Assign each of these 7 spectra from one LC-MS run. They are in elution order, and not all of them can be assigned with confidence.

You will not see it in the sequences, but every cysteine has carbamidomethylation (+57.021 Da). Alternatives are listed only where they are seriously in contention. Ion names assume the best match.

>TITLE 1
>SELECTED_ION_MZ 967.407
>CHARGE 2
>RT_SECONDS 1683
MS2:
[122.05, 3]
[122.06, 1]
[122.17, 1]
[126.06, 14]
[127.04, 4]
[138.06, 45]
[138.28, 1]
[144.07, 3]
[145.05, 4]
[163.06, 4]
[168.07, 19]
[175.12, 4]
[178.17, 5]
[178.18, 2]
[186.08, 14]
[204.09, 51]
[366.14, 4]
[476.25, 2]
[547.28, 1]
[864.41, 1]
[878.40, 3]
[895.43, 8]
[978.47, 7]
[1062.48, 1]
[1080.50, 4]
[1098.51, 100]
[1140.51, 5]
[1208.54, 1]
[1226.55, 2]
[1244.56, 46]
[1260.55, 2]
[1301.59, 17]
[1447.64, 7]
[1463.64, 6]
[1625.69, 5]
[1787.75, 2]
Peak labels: HexNAc fragment oxonium at 138.06 | HexNAc fragment oxonium at 144.07 | HexNAc-2H2O oxonium at 168.07 | y1 at 175.12 | HexNAc-H2O oxonium at 186.08 | HexNAc oxonium at 204.09 | HexHexNAc oxonium at 366.14 | y4 at 476.25 | y5 at 547.28 | Y0 at 895.43 | Y1 at 1098.51 | Y1+Fuc at 1244.56 | Y2 at 1301.59 | Y2+Fuc at 1447.64 | Y3 at 1463.64 | Y4 at 1625.69 | Y5 at 1787.75
Top hit: SFN(+1038.38)ATAER 90%
Backbone bonds with an ion: 3 of 7; Neutral mass: 1932.799 Da

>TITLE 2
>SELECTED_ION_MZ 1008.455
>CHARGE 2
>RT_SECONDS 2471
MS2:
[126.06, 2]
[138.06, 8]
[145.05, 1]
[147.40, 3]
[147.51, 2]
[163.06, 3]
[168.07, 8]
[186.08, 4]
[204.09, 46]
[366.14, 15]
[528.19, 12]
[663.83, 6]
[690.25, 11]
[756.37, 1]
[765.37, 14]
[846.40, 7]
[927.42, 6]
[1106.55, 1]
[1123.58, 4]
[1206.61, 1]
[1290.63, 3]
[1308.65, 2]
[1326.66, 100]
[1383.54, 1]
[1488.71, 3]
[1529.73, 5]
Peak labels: -
Top hit: not identified
Neutral mass: 2014.895 Da

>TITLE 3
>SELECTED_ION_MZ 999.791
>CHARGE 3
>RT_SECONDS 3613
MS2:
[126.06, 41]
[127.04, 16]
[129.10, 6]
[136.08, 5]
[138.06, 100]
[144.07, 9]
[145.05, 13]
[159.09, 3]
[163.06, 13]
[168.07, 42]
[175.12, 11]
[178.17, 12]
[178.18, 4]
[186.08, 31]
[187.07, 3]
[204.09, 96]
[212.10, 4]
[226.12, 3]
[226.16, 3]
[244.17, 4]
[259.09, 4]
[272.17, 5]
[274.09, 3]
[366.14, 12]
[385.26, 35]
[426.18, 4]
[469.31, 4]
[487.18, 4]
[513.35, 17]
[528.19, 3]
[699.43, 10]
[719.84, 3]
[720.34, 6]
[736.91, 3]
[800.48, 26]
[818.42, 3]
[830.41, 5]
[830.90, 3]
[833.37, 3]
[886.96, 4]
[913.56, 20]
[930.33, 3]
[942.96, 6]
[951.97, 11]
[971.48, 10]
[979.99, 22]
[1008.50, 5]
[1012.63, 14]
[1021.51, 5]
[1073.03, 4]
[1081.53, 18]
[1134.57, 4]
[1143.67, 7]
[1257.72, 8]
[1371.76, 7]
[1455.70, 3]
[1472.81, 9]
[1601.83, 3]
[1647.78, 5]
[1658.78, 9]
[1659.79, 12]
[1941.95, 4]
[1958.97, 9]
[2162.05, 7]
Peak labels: HexNAc fragment oxonium at 138.06 | HexNAc fragment oxonium at 144.07 | immonium W at 159.09 | HexNAc-2H2O oxonium at 168.07 | y1 at 175.12 | HexNAc-H2O oxonium at 186.08 | b2 at 187.07 | HexNAc oxonium at 204.09 | int. KP at 226.16 | HexHexNAc oxonium at 366.14 | y3 at 385.26 | b5 at 487.18 | y4 at 513.35 | Hex2HexNAc oxonium at 528.19 | y5 at 699.43 | y12++ at 736.91 | y6 at 800.48 | y15++ at 886.96 | y7 at 913.56 | b9-NH3 at 930.33 | y16-NH3++ at 942.96 | Y0++ at 979.99 | y8 at 1012.63 | Y1++ at 1081.53 | y9 at 1143.67 | y10 at 1257.72 | y11 at 1371.76 | y12 at 1472.81 | Y0 at 1958.97 | Y1 at 2162.05
Top hit: GEGNETNNMVITWKPLR carrying about 1038 Da of N-glycan of unsettled composition 90%
Neutral mass: 2996.351 Da

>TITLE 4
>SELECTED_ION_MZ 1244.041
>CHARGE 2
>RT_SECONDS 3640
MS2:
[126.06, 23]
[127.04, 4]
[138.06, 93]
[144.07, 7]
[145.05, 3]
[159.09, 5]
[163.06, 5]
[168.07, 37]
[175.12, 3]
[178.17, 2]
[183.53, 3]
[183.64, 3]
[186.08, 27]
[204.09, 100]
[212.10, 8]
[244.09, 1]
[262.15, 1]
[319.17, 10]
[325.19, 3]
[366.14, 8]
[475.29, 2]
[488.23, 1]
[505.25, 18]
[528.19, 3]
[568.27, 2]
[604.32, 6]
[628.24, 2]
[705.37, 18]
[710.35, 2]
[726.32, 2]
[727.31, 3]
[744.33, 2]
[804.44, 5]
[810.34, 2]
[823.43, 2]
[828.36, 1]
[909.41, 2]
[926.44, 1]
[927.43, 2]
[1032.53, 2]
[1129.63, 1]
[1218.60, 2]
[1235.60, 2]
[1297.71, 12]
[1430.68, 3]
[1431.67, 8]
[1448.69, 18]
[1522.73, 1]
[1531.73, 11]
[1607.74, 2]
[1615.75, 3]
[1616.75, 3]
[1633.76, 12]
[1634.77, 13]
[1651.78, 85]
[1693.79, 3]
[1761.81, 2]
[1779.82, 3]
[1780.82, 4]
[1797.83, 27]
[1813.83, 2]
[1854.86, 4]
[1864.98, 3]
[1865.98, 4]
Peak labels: HexNAc fragment oxonium at 138.06 | HexNAc fragment oxonium at 144.07 | immonium W at 159.09 | HexNAc-2H2O oxonium at 168.07 | y1 at 175.12 | HexNAc-H2O oxonium at 186.08 | HexNAc oxonium at 204.09 | y2 at 262.15 | y3 at 319.17 | HexHexNAc oxonium at 366.14 | y4-NH3 at 488.23 | y4 at 505.25 | Hex2HexNAc oxonium at 528.19 | y5 at 604.32 | b5-NH3 at 628.24 | y6 at 705.37 | b6-H2O at 726.32 | b6-NH3 at 727.31 | b6 at 744.33 | y7 at 804.44 | b7-NH3 at 828.36 | b8-H2O at 926.44 | b8-NH3 at 927.43 | y9 at 1032.53 | y10 at 1218.60 | Y0 at 1448.69 | Y1 at 1651.78 | Y1+Fuc at 1797.83 | Y2 at 1854.86
Top hit: ETWNN(+1038.38)VTVWGSR 90%
Backbone bonds with an ion: 9 of 11; Neutral mass: 2486.067 Da

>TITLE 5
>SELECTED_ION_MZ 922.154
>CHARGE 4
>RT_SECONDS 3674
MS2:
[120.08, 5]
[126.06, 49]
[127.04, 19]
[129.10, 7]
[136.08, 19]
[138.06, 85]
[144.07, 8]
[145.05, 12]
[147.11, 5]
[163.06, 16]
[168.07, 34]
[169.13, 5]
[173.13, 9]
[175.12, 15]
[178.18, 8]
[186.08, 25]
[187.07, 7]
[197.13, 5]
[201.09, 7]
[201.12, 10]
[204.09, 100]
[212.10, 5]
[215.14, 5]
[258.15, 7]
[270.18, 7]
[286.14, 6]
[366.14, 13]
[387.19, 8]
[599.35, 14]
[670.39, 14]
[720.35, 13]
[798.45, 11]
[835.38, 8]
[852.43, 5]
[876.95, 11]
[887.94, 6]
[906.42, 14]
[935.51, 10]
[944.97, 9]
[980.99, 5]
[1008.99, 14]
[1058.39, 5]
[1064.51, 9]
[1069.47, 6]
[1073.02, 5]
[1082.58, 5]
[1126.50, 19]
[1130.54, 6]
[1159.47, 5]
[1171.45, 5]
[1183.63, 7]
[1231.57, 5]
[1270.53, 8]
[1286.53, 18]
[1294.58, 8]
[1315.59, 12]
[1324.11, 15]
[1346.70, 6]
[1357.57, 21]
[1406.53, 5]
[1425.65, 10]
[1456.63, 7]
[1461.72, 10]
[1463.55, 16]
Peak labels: immonium F at 120.08 | immonium Y at 136.08 | HexNAc fragment oxonium at 138.06 | HexNAc fragment oxonium at 144.07 | HexNAc-2H2O oxonium at 168.07 | y1 at 175.12 | HexNAc-H2O oxonium at 186.08 | int. AE at 201.09 | HexNAc oxonium at 204.09 | HexHexNAc oxonium at 366.14 | y5 at 599.35 | y6 at 670.39 | y7 at 798.45 | y14++ at 852.43 | y15++ at 887.94 | y8 at 935.51 | y16++ at 944.97 | y18++ at 1008.99 | y19-NH3++ at 1064.51 | y19++ at 1073.02 | y9 at 1082.58 | Y4+++ at 1126.50 | y20++ at 1130.54 | y10 at 1183.63 | y22++ at 1231.57 | Y0++ at 1324.11 | y11 at 1346.70 | Y1++ at 1425.65 | y12 at 1461.72
Top hit: ANDSDQGANAEIDYTFHQAPEVVR, glycosylated (about 1038 Da of glycan, composition uncertain) 90%
Neutral mass: 3684.587 Da

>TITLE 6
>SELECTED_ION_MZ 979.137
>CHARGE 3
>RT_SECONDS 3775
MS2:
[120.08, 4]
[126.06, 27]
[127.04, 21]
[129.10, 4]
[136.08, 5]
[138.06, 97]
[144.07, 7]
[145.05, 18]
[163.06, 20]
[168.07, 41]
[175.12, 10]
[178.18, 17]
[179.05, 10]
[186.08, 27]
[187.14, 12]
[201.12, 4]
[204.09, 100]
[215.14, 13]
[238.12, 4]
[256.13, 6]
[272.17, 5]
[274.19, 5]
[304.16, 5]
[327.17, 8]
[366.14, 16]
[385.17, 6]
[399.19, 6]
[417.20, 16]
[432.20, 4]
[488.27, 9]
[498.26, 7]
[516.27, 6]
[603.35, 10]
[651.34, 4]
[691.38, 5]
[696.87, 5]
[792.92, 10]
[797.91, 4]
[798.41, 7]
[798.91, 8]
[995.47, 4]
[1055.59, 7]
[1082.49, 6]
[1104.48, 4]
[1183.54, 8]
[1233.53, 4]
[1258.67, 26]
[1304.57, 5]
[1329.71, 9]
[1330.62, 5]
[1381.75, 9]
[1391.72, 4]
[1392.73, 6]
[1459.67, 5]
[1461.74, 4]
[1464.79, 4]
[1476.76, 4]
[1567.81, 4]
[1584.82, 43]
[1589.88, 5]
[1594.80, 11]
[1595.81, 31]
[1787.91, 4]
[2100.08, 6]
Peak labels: -
Top hit: not identified
Neutral mass: 2934.389 Da

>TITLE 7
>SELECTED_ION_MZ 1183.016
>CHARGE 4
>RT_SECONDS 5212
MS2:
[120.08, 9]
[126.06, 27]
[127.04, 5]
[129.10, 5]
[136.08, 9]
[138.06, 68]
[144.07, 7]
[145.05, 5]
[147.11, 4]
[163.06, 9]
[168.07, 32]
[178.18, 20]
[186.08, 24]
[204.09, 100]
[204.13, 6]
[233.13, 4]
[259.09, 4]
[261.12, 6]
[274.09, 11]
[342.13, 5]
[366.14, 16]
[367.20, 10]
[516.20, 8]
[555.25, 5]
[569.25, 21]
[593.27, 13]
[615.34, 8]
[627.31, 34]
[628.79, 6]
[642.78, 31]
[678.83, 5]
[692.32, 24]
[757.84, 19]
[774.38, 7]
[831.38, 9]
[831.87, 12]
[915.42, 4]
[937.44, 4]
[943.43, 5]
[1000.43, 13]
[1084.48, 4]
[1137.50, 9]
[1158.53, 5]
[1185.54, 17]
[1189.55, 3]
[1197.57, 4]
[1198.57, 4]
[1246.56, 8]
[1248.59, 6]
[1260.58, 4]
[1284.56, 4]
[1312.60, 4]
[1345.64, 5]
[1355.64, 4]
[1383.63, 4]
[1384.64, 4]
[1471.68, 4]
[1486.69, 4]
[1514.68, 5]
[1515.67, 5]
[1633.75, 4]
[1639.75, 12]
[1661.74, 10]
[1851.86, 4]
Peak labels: -
Top hit: no confident match
Neutral mass: 4728.035 Da

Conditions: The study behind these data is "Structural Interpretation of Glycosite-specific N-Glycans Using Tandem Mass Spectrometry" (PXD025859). Experimental condition: organism: Mus musculus; material: brain; treatment: hexosaminidase. The protein sample was treated with trypsin for digestion. Acquisition: HCD on Orbitrap Fusion Lumos.